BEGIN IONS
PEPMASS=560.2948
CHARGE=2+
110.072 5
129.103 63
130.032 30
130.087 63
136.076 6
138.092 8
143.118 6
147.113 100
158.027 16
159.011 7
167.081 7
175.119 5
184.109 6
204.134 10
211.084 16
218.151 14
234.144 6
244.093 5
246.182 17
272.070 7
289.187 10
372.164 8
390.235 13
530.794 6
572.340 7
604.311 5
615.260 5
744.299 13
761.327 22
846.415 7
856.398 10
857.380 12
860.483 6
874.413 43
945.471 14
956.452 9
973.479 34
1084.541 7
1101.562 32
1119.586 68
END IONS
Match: QMSREELVK
Certainty: confident, 99%
Mods: none; Formula: C46H82N14O16S; Theoretical neutral mass: 1118.5754 Da; Precursor error: -0.3 ppm; Share of listed intensity explained: 66%; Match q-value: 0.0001; Protein: Aminopeptidase AmpS (ampS, P39762); Residues: 361-369; Residues whose order the peaks leave open: Q1-M2, S3-E6
Peak annotations: y1 (147.113); y2 (246.182); y7 (860.483); b6 (761.327); b7 (874.413); b8 (973.479); y1-H2O (129.103); y1-NH3 (130.087); b5-NH3 (615.260); b6-NH3 (744.299); b6-H2O++ (372.164); b7-H2O (856.398); b7-NH3 (857.380); b8-NH3 (956.452); a7 (846.415); prec (1119.586)

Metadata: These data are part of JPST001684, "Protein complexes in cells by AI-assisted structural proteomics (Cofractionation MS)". The origin of the sample is Bacillus subtilis subsp. subtilis str. 168. The sample: strain: 168. Proteins were proteolysed with trypsin. Note that the instrument was Q Exactive.